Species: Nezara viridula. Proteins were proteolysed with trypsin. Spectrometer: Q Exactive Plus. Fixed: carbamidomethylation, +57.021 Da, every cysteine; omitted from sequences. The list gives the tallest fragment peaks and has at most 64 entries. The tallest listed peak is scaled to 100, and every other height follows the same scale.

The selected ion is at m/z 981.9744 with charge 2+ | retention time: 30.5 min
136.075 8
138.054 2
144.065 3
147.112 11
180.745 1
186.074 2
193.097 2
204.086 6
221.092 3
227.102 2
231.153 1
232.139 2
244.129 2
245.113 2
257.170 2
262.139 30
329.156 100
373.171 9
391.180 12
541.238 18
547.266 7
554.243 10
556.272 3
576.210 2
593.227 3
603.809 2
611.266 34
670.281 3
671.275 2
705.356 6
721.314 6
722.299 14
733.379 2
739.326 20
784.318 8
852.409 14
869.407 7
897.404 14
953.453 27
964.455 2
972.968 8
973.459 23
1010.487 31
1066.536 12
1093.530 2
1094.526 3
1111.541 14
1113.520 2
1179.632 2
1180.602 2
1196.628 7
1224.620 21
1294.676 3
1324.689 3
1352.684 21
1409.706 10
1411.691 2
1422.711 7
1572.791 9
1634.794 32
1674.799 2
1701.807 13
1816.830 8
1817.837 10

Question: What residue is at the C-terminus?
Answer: Lysine (K)

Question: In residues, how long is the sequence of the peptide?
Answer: 17 residues in total.

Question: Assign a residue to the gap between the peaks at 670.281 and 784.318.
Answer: A difference of 114.037 is observed; it matches asparagine (N), residue mass 114.043.

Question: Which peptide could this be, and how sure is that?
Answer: RGDPDENIITIQGYEDK - 0.99

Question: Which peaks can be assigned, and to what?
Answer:
136.08	Imm-Y
147.11	y1
193.10	internal GY-CO
221.09	internal GY
244.13	y2-H2O
245.11	y2-NH3
262.14	y2
329.16	b3
373.17	y3-H2O
391.18	y3
541.24	b5
547.27	b10-H2O^2
554.24	y4
556.27	b10^2
603.81	b11-H2O^2
611.27	y5
670.28	b6
705.36	b13^2
721.31	y6-H2O
722.30	y6-NH3
739.33	y6
784.32	b7
852.41	y7
869.41	a8
897.40	b8
953.45	y8
972.97	precursor-H2O^2
973.46	precursor-NH3^2
1010.49	b9
1066.54	y9
1093.53	b10-H2O
1094.53	b10-NH3
1111.54	b10
1179.63	y10
1196.63	a11
1224.62	b11
1324.69	a12
1352.68	b12
1409.71	b13
1422.71	y12
1572.79	b14
1634.79	y14
1701.81	b15
1816.83	b16
1817.84	b16+i

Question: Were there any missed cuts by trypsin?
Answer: 1 left uncut: after R1.

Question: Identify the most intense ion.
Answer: The peak at m/z 329.156 comes from b3, that is, the first 3 residues (RGD), charge 1+.

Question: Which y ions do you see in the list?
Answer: y1, y2, y3, y4, y5, y6, y7, y8, y9, y10, y12 and y14.